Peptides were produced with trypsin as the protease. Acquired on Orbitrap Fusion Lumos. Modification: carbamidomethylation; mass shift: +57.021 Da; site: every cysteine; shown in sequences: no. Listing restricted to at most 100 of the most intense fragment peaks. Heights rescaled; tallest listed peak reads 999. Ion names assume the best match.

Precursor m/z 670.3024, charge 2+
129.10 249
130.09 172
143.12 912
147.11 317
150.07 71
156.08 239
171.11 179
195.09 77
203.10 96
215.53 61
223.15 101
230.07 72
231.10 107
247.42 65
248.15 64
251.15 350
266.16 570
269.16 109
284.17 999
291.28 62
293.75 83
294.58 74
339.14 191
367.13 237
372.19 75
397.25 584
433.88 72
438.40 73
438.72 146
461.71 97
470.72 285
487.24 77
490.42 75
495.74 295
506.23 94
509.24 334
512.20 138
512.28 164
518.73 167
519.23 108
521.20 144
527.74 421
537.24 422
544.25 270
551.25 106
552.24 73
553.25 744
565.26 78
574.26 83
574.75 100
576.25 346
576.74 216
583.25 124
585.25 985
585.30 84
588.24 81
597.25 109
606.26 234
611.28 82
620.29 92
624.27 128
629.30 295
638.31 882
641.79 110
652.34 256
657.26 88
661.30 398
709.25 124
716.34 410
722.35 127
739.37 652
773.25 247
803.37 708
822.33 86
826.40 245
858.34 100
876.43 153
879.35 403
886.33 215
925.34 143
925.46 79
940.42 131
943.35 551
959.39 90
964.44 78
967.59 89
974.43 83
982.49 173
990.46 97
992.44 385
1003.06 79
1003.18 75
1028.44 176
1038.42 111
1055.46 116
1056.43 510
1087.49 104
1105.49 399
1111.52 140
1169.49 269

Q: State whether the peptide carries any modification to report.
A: Yes. Reportable: deamidation on N3 and oxidation on M9.

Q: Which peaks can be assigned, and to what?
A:
147.11  y1
284.17  y2
397.25  y3
512.28  y4
716.34  y6
803.37  y7
940.42  y8
470.72  y8^2
527.74  y10^2
1169.49  y11
585.25  y11^2
641.79  y12^2
171.11  b2
537.24  b6
624.27  b7
943.35  b10
1056.43  b11
597.25  b12^2
129.10  y1-18
130.09  y1-17
266.16  y2-18
652.34  y6-64
739.37  y7-64
876.43  y8-64
438.72  y8-64^2
461.71  y8-18^2
990.46  y10-64
495.74  y10-64^2
518.73  y10-18^2
1105.49  y11-64
553.25  y11-64^2
576.25  y11-18^2
576.74  y11-17^2
519.23  b6-18
606.26  b7-18
879.35  b10-64
925.34  b10-18
992.44  b11-64
1038.42  b11-18
588.24  b12-18^2
143.12  a2
509.24  a6
1028.44  a11
638.31  precursor-64^2
661.30  precursor-18^2
195.09  int. GH
223.15  int. IH-28
230.07  int. N[+0.9840]GG
251.15  int. IH
339.14  int. GGHS
367.13  int. N[+0.9840]GGH

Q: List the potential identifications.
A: GLN[+0.9840]GGHSGM[+15.9949]DIHK, probability 99%

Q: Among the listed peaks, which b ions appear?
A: b2, b6, b7, b10, b11 and b12.

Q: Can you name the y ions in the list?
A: y1, y2, y3, y4, y6, y7, y8, y10, y11 and y12.

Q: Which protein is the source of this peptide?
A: Cytosol non-specific dipeptidase (Fjoh_2400, A5FH86), residues 211 to 223.